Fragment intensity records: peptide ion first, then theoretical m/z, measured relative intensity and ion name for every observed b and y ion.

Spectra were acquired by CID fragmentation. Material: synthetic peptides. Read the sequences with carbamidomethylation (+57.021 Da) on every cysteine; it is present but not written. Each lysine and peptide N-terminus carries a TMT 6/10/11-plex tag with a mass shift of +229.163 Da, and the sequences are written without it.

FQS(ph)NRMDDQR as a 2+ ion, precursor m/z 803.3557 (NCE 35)
303.178 100 y2
332.640 1 y5++
377.239 3 b1
418.204 29 y3
471.723 32 b5++
505.297 11 b2
533.231 4 y4
537.244 2 b6++
551.211 11 y8++
594.757 5 b7++
615.240 93 y9++
652.271 6 b8++
664.272 6 y5
672.296 21 b3
716.300 12 b9++
786.339 68 b4
820.373 2 y6
934.416 8 y7
942.440 3 b5
1073.480 2 b6
1101.414 6 y8
1188.507 27 b7
1229.473 3 y9
1303.534 64 b8
1431.593 2 b9

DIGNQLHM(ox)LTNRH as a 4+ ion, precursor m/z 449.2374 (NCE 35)
156.077 14 y1
156.593 1 y2++
264.138 3 y4++
308.820 6 y7+++
312.178 3 y2
320.680 1 y5++
345.197 28 b1
346.515 12 y8+++
389.201 7 y9+++
394.198 23 y6++
426.221 42 y3
427.216 29 y10+++
458.281 52 b2
462.727 49 y7++
483.918 20 y12+++
504.277 9 b7++
515.303 61 b3
519.269 100 y8++
527.268 17 y4
546.958 49 b12+++
577.795 12 b8++
583.298 38 y9++
629.346 19 b4
634.337 10 b9++
640.353 30 y5
668.831 9 y11++
684.861 1 b10++
741.882 7 b11++
757.404 14 b5
787.388 4 y6
870.488 1 b6

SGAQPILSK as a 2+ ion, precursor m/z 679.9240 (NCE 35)
317.202 7 b1
345.242 1 y4++
374.224 6 b2
376.276 34 y1
445.261 27 b3
457.797 3 y6++
463.308 28 y2
493.316 2 y7++
573.319 85 b4
576.392 27 y3
670.372 81 b5
689.476 6 y4
783.456 22 b6
786.529 100 y5
896.540 19 b7
914.587 11 y6
983.572 11 b8
985.624 7 y7
1042.646 12 y8

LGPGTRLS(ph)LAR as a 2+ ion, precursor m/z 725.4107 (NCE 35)
343.254 8 b1
359.240 3 y3
400.276 4 b2
462.795 1 b7++
497.328 2 b3
526.238 2 y4
554.287 4 y10++
554.350 4 b4
638.355 5 b10++
639.323 3 y5
655.398 100 b5
795.424 1 y6
811.499 3 b6
896.471 2 y7
924.583 4 b7
953.493 1 y8
1050.546 5 y9
1091.581 2 b8
1107.567 8 y10
1275.702 6 b10

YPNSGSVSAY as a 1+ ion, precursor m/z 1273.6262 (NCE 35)
393.234 15 b1
490.286 2 b2
583.272 2 y6
604.329 10 b3
670.304 2 y7
691.361 13 b4
748.383 13 b5
835.415 51 b6
881.400 100 y9
934.483 73 b7
1021.515 67 b8
1092.552 86 b9

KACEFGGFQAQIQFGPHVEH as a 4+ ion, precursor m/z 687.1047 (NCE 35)
285.119 1 y2
309.653 2 y5++
338.164 1 y6++
384.188 2 y3
411.698 4 y7++
474.273 4 b4++
475.728 2 y8++
513.256 2 y13+++
521.247 3 y4
532.270 6 y9++
547.807 4 b5++
576.318 8 b6++
587.428 5 b1
596.299 2 y10++
604.829 37 b7++
618.299 12 y5
631.817 2 y11++
658.465 1 b2
675.321 13 y6
678.363 11 b8++
742.392 77 b9++
769.381 3 y13++
777.911 45 b10++
788.077 12 b17+++
821.100 11 b18+++
822.389 32 y7
841.940 100 b11++
864.114 13 b19+++
898.482 25 b12++
899.937 5 y16++
950.448 11 y8
962.511 12 b13++
964.458 1 y17++
1036.045 3 b14++
1063.532 12 y9
1064.556 10 b15++
1191.591 1 y10
1262.628 1 y11